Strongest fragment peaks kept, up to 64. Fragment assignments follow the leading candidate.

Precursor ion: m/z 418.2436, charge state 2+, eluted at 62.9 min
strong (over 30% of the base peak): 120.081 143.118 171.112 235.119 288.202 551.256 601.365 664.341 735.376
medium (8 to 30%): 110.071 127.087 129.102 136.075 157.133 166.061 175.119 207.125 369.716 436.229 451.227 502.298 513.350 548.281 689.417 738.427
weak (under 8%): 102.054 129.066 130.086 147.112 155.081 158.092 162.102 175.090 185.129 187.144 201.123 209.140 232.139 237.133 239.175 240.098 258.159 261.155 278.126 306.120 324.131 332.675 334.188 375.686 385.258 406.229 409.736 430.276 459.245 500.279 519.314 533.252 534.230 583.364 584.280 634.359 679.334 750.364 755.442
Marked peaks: 110.071 (immonium H), 158.092 (y1-NH3), 175.119 (y1), 207.125 (a2), 235.119 (b2), 288.202 (y2), 334.188 (b3), 369.716 (y6++), 451.227 (HVVD internal), 502.298 (y4), 548.281 (b5), 601.365 (y5), 738.427 (y6)
Proposed peptides:
#1 PHVVDIR | probable
PTMs: none | Chemical formula: C37H62N12O10 | Matched intensity: 32% | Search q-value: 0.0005 | Precursor neutral mass: 834.473 Da | Order not fixed by the main ion series: V4-D5

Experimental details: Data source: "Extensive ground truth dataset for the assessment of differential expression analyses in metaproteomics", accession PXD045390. Proteins were cut into peptides with trypsin. The instrument was Orbitrap Exploris 480, and the fragmentation method was HCD.